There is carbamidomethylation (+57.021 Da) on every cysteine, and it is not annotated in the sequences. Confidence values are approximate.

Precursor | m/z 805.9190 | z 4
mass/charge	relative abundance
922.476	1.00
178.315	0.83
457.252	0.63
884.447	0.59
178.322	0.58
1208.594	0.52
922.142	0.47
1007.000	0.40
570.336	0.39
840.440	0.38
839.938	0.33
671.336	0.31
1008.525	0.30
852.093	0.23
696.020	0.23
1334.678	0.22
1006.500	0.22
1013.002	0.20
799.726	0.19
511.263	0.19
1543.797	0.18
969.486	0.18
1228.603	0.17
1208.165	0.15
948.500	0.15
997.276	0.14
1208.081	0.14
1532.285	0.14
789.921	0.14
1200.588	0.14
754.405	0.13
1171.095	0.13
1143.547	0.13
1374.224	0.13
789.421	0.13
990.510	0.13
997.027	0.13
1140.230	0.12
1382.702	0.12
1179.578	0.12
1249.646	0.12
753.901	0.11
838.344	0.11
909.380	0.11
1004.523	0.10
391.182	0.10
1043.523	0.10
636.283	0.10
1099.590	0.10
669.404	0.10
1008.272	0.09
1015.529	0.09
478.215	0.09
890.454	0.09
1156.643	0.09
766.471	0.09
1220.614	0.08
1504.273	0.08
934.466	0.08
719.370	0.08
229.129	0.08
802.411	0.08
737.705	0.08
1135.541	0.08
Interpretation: LCANVPSQHAIQTALGGYQSINDLVLPQGR, highly likely, 90%
Elemental formula: C139H226N42O44S | Monoisotopic mass: 3219.6459 Da | Intensity explained: 24% | Residues the ladder does not order: L1-H9, A10-I11, Q12-T13, A14-G16, G17-N22, P27-G29
Labelled peaks: 457.252: y4, 570.336: y5, 840.440: c16²⁺+i, 839.938: c16²⁺, 1334.678: c25²⁺, 1543.797: z14, 1228.603: c23²⁺, 1532.285: c29²⁺, 1171.095: c22²⁺, 1382.702: b26²⁺, 1099.590: z21²⁺, 669.404: y6, 1015.529: y19²⁺, 766.471: z7, 719.370: c13²⁺, 229.129: y4²⁺
Another precursor seems to contribute: LASHGLDLVDAMVIAADSSASDEK [z=3] - 391.182: y3, 478.215: y4, 636.283: y6, 838.344: y8, 909.380: y9

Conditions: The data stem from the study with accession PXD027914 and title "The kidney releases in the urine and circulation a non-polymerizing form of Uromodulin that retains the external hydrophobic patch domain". Sample conditions: organism: Homo sapiens; method: Orbitrap Fusion Lumos, trypsin digest, EThcD. Cleavage enzyme: trypsin. MS/MS fragmentation: EThcD.